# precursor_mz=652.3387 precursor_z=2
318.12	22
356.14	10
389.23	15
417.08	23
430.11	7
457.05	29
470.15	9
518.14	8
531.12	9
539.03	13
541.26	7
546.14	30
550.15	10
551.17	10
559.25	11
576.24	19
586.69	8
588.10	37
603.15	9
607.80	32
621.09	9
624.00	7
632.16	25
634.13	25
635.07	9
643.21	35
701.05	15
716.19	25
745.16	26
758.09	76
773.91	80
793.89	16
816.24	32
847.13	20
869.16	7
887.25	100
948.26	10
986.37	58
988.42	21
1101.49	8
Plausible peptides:
1) FGILDGLMTTVH 99%
Mods: none | Formula: C59H94N14O17S | Calculated mass: 1302.6642 Da | Termini: one end was not made by the enzyme
Ions assigned: 356.14 [y3 +TVH], 457.05 [y4 +T], 588.10 [y5 +M], 701.05 [y6 +L], 758.09 [y7 +G], 986.37 [y9 +LD], 550.15 [y10(2+) +I], 318.12 [b3 +FGI], 546.14 [b5 +LD], 603.15 [b6 +G], 716.19 [b7 +L], 847.13 [b8 +M], 948.26 [b9 +T], 541.26 [y10-H2O(2+)], 518.14 [a5], 643.21 [precursor-H2O(2+)]

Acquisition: Digestion of the proteins employed trypsin. MS instrument: Orbitrap Fusion Lumos | fragmentation: CID. Fragments were measured at unit resolution, so match them within 0.5 m/z.